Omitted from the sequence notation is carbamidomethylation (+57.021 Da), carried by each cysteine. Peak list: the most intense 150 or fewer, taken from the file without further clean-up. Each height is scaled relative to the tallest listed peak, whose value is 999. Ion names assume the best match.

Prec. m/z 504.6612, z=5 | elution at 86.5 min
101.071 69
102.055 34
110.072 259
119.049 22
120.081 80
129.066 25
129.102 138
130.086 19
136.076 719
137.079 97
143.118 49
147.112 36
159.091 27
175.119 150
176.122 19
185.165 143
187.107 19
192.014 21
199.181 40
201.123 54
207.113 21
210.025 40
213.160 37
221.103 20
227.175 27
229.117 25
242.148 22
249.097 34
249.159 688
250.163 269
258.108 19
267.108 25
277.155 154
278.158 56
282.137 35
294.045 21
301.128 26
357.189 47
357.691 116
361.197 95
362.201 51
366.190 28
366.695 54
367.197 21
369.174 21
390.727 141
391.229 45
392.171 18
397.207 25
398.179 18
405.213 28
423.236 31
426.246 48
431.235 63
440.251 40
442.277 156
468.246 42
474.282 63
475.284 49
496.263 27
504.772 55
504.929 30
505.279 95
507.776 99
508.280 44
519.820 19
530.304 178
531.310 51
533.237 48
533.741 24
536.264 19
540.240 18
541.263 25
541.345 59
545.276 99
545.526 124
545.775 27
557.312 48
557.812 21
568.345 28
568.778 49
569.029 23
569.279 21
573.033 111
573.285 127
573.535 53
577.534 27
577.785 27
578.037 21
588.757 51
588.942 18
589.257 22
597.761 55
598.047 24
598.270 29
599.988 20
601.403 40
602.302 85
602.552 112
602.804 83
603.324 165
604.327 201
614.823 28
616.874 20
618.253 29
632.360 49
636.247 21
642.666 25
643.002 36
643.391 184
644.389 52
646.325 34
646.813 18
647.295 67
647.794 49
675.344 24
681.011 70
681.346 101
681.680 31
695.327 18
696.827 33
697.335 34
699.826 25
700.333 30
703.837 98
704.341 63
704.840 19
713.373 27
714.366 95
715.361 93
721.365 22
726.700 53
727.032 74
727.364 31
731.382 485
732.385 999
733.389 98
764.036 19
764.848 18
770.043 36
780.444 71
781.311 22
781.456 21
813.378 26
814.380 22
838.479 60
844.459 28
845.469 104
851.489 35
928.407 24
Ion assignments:
- y_1+, 175.119
- y_3+, 431.235
- y_4+, 530.304
- y_5+, 643.391
- y_6+, 780.444
- y_6++, 390.727
- y_7+, 851.489
- y_7++, 426.246
- y_8++, 507.776
- y_9++, 557.312
- y_10++, 614.823
- y_15+++, 599.988
- y_16+++, 642.666
- y_17+++, 681.011
- y_18+++, 726.700
- b_2+, 213.160
- b_8++, 496.263
- b_11++, 646.325
- b_12++, 703.837
- b_9-NH3++, 545.276
- b_10-H2O++, 573.285
- b_12-NH3++, 695.327
- a_2+, 185.165
- immonium Q, 101.071
- immonium E, 102.055
- immonium H, 110.072
- immonium Y, 136.076
- immonium Y isotope, 137.079
- y_1+ isotope, 176.122
- y_6++ isotope, 391.229
- y_8++ isotope, 508.280
- y_4+ isotope, 531.310
- b_9-NH3++ isotope, 545.775
- y_9++ isotope, 557.812
- y_16+++ isotope, 643.002
- y_5+ isotope, 644.389
- y_17+++ isotope, 681.346
- y_17+++ 2nd isotope, 681.680
- b_12++ isotope, 704.341
- b_12++ 2nd isotope, 704.840
- y_18+++ isotope, 727.032
- y_18+++ 2nd isotope, 727.364
Proposed peptide: LVEHDQLRDGQDVYAHLVQQR
Certainty: near certain
Mods: none
Molecular formula: C108H171N35O35
Calculated monoisotopic mass: 2518.2677 Da
Intensity explained: 33%
Protein match: Antigen peptide transporter 2 (Tap2, P36371)
Precursor neutral mass: 2518.270 Da
Order not shown by the fragments: L1-V2, L7-R8, D9-Q11
Probable second peptide in the scan: YIQELWR (2+), giving b_2+ 277.155, y_2+ 361.197, b_3+ 405.213, y_3+ 474.282, y_4+ 603.324, y_5+ 731.382

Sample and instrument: The sample was obtained from Mus musculus. enzyme=trypsin.